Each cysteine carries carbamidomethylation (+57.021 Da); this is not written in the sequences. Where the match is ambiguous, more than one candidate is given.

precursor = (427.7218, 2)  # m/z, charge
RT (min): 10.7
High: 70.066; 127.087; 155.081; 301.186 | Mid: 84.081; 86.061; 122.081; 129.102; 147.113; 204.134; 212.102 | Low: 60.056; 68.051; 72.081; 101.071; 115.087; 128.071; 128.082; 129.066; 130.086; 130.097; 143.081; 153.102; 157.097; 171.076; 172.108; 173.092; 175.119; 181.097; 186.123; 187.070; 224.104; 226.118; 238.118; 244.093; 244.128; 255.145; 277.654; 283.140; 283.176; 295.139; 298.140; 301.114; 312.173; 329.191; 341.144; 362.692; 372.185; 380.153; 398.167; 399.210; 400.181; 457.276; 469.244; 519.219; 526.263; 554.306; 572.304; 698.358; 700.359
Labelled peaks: 147.113: y1 +K, 204.134: y2 +G, 301.186: y3 +P, 457.276: y5 +GV, 572.304: y6 +D, 700.359: y8 +GA, 399.210: y9(2+) +P, 155.081: b2 +GP, 212.102: b3 +G, 283.140: b4 +A, 398.167: b5 +D, 129.102: y1-H2O, 130.086: y1-NH3, 186.123: y2-H2O, 283.176: y3-H2O, 380.153: b5-H2O, 127.087: a2, 255.145: a4, 101.071: internal GA-CO, 129.066: internal GA, 157.097: internal GV, 187.070: internal AD, 226.118: internal PGA, 244.093: internal GAD, 301.114: internal GADG, 341.144: internal PGAD, 70.066: imm P, 72.081: imm V, 84.081: imm K-NH3
Match: GPGADGVPGK (prob. 99%)
Elemental formula: C36H59N11O13
Theoretical neutral mass: 853.4294 Da
Matched intensity: 84%
Cleavages seen: 8 of 9
Species: Homo sapiens
Measured neutral mass: 853.429 Da
Peptide ends: one end was not made by the enzyme
Stretches of unproven order: G6-V7

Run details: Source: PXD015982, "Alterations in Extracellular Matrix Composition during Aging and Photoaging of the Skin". Biological source: Homo sapiens. Sample details: material: skin, forearm (sun-exposed); extract: insoluble ECM fraction (CNBr digest). Proteins were subjected to digestion with trypsin. Instrument = LTQ Orbitrap Velos.